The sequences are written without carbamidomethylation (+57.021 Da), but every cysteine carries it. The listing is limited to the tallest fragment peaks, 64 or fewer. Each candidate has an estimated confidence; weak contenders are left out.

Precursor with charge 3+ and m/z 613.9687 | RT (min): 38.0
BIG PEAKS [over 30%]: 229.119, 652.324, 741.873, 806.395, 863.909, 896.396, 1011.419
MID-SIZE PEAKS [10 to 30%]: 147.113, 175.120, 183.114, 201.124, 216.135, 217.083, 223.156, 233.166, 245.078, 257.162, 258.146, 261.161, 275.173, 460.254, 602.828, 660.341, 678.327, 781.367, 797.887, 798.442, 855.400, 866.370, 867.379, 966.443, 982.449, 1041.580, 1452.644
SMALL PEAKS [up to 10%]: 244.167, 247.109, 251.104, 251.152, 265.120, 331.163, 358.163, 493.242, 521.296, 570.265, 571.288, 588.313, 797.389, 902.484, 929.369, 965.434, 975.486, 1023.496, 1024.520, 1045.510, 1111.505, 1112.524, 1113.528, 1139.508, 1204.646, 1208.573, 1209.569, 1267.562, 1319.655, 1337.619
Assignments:
y1: 147.113
y2: 275.173
y4: 460.254
y5: 588.313
y7: 798.442
y9: 1041.580
y9(2+): 521.296
y10: 1204.646
y10(2+): 602.828
y11(2+): 660.341
y12(2+): 741.873
y13(2+): 806.395
y14(2+): 863.909
b2: 229.119
b3: 358.163
b9: 1139.508
y2-H2O: 257.162
y2-NH3: 258.146
y5-NH3: 571.288
y13-H2O(2+): 797.389
y13-NH3(2+): 797.887
y14-NH3(2+): 855.400
a2: 201.124
a9: 1111.505
internal DE-CO: 217.083
internal DE: 245.078
internal YS: 251.104
Peptide: IDEYDYSRPIQGQQK
ID confidence: confident
PTMs: none | Molecular formula: C80H122N22O28 | Error: +2.4 ppm | Matched intensity: 48% | Source protein: Succinate dehydrogenase [ubiquinone] flavoprotein subunit, mitochondrial (SDHA, A0A6J2E1Z9) | Location: 602-616 | Organism: Zalophus californianus | Neutral mass: 1838.884 Da

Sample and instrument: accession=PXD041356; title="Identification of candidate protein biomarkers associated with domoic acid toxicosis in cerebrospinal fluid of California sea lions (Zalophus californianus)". The sample under study is from Zalophus californianus. Recorded for this sample: material: cerebrospinal fluid; setting: stranded animals in rehabilitation, collected post-mortem. The peptides result from digestion with trypsin. The measurements were made on Orbitrap Fusion Lumos.